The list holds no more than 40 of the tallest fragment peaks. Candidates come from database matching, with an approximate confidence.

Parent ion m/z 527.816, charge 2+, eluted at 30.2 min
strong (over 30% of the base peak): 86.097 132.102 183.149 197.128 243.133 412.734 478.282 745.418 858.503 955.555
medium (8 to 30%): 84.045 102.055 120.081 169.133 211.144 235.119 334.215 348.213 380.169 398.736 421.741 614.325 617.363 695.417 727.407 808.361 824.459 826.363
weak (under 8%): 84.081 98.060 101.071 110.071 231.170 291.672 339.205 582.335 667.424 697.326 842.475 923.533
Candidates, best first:
* VPLQRSLEI | high
Calculated mass: 1053.6182 Da
Share of listed intensity explained: 74%
Backbone bonds with an ion: 5 of 8
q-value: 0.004
From protein: Nephrocystin-3 (NPHP3, Q7Z494)
Observed mass: 1053.617 Da
Residues the ladder does not order: R5-E8
Annotation: 132.102 -> y1, 617.363 -> y5, 745.418 -> y6, 858.503 -> y7, 955.555 -> y8, 478.282 -> y8²⁺, 197.128 -> b2, 923.533 -> b8, 243.133 -> y2-H2O, 727.407 -> y6-H2O, 169.133 -> a2, 183.149 -> int PL-CO, 211.144 -> int PL, 339.205 -> int PLQ, 582.335 -> int PLQRS, 695.417 -> int PLQRSL, 84.045 -> Imm-E-H2O, 86.097 -> Imm-L/I, 101.071 -> Imm-Q, 102.055 -> Imm-E

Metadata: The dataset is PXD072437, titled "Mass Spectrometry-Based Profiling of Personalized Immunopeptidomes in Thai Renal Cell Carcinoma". Sample source (organism): Homo sapiens. Conditions of this sample: material: kidney tumour tissue; clinical group: renal cell carcinoma; extract: HLA class I immunopeptides (W6/32 immunoprecipitation); fraction: 4. No protease was added before measurement. Mass spectrometer used: Q Exactive HF.